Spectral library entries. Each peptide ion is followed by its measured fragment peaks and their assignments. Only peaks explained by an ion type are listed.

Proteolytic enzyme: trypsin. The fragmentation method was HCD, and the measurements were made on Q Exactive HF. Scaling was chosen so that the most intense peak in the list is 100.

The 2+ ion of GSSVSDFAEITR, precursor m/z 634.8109
-----
* 120.081:41 F immonium
* 127.050:6 b2-H2O
* 145.061:5 b2
* 175.119:36 y1
* 214.079:25 b3-H2O
* 276.167:7 y2
* 313.152:11 b4-H2O
* 589.330:15 y5
* 736.399:32 y6
* 851.433:25 y7
* 938.459:100 y8
* 1037.532:7 y9
* 1124.567:8 y10
-----
Confidence in the match: very high, 99%

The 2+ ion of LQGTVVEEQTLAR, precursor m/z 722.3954
-----
* 173.129:8 int TV-CO
* 175.119:14 y1
* 186.087:5 int QG
* 201.123:5 int TV
* 214.156:3 a2
* 225.123:19 b2-NH3
* 240.134:10 int GTV-H2O
* 242.150:37 b2
* 246.156:7 y2
* 258.145:4 int GTV
* 269.124:6 int QGT-H2O
* 287.136:3 int QGT
* 299.171:9 b3
* 359.240:4 y3
* 382.209:8 b4-H2O
* 400.220:5 b4
* 460.291:5 y4
* 464.250:3 y8-H2O^2
* 481.277:4 b5-H2O
* 588.346:13 y5
* 592.815:2 y11-H2O^2
* 656.848:9 y12-H2O^2
* 717.388:22 y6
* 828.425:4 y7-H2O
* 829.403:2 y7-NH3
* 846.431:51 y7
* 927.493:2 y8-H2O
* 928.478:2 y8-NH3
* 945.500:78 y8
* 1044.568:37 y9
* 1145.614:13 y10
* 1184.627:9 y11-H2O
* 1202.638:100 y11
* 1313.669:5 y12-NH3
* 1314.664:5 y12-NH3 iso1
-----
Confidence in the match: very high, 99%

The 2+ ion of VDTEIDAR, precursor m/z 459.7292
-----
* 158.093:12 y1-NH3
* 175.119:100 y1
* 187.108:36 a2
* 215.103:21 b2
* 246.156:77 y2
* 361.184:13 y3
* 450.728:15 precursor-H2O^2
* 474.266:26 y4
* 603.310:13 y5
* 704.359:57 y6
* 801.367:21 y7-H2O
-----
Confidence in the match: very high, 99%